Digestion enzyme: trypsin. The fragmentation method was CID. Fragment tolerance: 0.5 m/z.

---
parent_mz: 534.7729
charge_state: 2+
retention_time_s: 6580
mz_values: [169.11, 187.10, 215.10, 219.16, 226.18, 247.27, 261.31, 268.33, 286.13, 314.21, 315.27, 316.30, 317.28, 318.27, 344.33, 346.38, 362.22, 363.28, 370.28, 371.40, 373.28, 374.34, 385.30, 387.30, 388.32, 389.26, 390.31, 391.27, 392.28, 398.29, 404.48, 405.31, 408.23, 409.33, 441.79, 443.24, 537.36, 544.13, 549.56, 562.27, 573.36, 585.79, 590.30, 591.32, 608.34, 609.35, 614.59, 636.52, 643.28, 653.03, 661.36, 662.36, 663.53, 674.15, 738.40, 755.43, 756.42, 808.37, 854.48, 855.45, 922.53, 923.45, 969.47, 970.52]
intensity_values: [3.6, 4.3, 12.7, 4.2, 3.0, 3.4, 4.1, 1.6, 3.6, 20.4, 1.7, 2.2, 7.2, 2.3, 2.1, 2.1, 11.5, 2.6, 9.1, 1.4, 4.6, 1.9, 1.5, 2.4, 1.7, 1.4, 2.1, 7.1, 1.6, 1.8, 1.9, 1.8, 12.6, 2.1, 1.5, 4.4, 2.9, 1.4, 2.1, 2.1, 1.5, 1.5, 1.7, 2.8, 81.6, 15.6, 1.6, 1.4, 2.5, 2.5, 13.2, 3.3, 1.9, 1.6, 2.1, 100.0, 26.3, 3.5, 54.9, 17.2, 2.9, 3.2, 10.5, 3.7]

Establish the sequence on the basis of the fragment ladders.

Taking the precursor at m/z 534.7729 with its charge of 2+, we get a neutral mass of 1067.531 Da.

y ladder, starting at 19.018 for water plus a proton, read from the C-terminus:
y2 261.31: +242.29 = a mass that would fit E + L/I, or K/Q + N
y3 408.23: +146.92 = F
y4 537.36: +129.13 = E
y5 608.34: +70.98 = A
y6 755.43: +147.09 = F
y7 854.48: +99.05 = V
y8 969.47: +114.99 = D
Last y ion to MH+: 99.07 = V

b ions, from the N-terminus, starting at a proton (1.007):
b2 215.10: +214.09 = a mass that would fit D + V, or L/I + T
b3 314.21: +99.11 = V
b 661.36: +347.15 = an unread stretch
b 808.37: +147.01 = F
b 922.53: +114.16 = N
What remains between the final b ion and the whole peptide (MH+, less water)? 128.00 = K/Q

Assigned peptide VDVFAEFNK, theoretical mass 1067.529 Da. Telling K from Q takes more than these masses.

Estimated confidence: secure, 99%
Fragment annotation: 261.31: y2, 408.23: y3, 537.36: y4, 608.34: y5, 755.43: y6, 854.48: y7, 969.47: y8, 215.10: b2, 314.21: b3, 661.36: b6, 808.37: b7, 922.53: b8, 390.31: y3-H2O, 391.27: y3-NH3, 591.32: y5-NH3, 738.40: y6-NH3, 443.24: b4-H2O, 643.28: b6-H2O, 187.10: a2, 286.13: a3, 392.28: y3-NH3 M+1, 409.33: y3 M+1, 609.35: y5 M+1, 662.36: b6 M+1, 756.42: y6 M+1, 855.45: y7 M+1, 970.52: y8 M+1